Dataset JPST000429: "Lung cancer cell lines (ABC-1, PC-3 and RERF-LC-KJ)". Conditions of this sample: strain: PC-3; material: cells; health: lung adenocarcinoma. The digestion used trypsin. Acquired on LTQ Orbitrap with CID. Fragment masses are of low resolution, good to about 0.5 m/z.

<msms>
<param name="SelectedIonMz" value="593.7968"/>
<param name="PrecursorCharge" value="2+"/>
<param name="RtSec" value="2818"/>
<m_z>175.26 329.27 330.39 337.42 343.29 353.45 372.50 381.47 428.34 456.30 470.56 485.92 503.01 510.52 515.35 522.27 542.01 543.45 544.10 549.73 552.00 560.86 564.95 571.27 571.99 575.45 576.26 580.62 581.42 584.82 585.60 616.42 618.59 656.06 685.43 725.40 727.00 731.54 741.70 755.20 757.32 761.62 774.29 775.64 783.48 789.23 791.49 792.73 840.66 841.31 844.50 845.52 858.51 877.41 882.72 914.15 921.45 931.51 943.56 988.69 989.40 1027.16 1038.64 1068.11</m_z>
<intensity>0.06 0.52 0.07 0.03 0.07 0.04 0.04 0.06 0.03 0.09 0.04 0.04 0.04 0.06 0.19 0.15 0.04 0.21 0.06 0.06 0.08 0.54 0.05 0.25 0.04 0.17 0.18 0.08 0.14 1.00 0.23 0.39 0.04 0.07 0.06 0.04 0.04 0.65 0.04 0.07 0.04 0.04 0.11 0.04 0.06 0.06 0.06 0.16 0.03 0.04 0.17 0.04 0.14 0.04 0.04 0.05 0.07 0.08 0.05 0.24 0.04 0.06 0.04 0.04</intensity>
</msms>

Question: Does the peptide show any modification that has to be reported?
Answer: Nope.

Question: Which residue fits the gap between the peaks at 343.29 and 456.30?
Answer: The gap equals 113.01 and corresponds to leucine or isoleucine (L/I), which has a residue mass of 113.08.

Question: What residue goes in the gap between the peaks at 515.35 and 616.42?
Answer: For a gap of 101.07, the match is threonine (T), with residue mass 101.05.

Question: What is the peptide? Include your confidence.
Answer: TPGSIDTWPGR
Match confidence: very strong, 99%
Could also be: none

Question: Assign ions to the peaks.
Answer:
y1: 175.26
y3: 329.27
b4: 343.29
a5: 428.34
b5: 456.30
y4: 515.35
y10²⁺: 543.45
b6: 571.27
precursor-H2O²⁺: 584.82
y5: 616.42
y6: 731.54
y7: 844.50
y7 iso1: 845.52
b8: 858.51
y8: 931.51
y9: 988.69